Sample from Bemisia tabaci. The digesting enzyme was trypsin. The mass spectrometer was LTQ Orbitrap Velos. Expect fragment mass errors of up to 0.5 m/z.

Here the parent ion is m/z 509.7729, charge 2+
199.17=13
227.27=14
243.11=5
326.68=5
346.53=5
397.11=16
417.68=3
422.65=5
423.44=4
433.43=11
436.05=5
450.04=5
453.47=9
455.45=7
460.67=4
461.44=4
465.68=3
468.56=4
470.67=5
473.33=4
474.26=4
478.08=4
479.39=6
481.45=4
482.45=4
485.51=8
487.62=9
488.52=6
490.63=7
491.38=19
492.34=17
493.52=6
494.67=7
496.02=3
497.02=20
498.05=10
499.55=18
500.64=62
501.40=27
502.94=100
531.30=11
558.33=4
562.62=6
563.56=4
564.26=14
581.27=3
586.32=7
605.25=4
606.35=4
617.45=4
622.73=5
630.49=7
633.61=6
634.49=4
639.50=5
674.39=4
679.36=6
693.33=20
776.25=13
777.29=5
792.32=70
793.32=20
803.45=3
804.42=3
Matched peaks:
y4 433.43
y5 564.26
y6 693.33
y7 792.32
y8(2+) 453.47
b2 227.27
b4 455.45
b5 586.32
a2 199.17
precursor-H2O(2+) 500.64
y7 13C 793.32
Peptide: IIVEMSNGR [0.99]
Elemental formula: C42H75N13O14S
Monoisotopic mass: 1017.5277 Da
Precursor error: +3.5 ppm
Bond coverage: 5 of 8
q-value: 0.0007
Protein's organism: Bemisia tabaci